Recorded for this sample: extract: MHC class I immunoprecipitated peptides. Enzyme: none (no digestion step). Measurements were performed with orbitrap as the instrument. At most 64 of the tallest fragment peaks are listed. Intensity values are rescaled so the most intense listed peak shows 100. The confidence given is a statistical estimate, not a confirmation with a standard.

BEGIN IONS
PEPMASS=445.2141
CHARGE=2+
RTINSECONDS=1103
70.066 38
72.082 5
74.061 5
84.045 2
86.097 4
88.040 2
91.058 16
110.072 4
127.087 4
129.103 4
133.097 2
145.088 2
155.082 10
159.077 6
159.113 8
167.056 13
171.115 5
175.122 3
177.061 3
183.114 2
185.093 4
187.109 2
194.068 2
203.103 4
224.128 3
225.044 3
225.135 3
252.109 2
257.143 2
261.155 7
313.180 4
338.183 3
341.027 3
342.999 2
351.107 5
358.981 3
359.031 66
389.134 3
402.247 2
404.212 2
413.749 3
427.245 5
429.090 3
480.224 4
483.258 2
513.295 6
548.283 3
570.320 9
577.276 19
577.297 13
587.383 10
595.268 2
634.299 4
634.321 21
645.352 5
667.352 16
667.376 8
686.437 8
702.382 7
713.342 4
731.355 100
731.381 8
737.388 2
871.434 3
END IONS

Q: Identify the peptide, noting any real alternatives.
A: GTPGPTM(+15.99)GR, firm

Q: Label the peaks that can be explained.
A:
- 175.12: y1
- 480.22: y4
- 577.28: y5
- 634.30: y6
- 731.36: y7
- 159.08: b2
- 667.35: y7-CH4SO
- 713.34: y7-H2O
- 70.07: imm P
- 74.06: imm T

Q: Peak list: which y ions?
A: y1, y4, y5, y6 and y7.

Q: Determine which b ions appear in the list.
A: b2.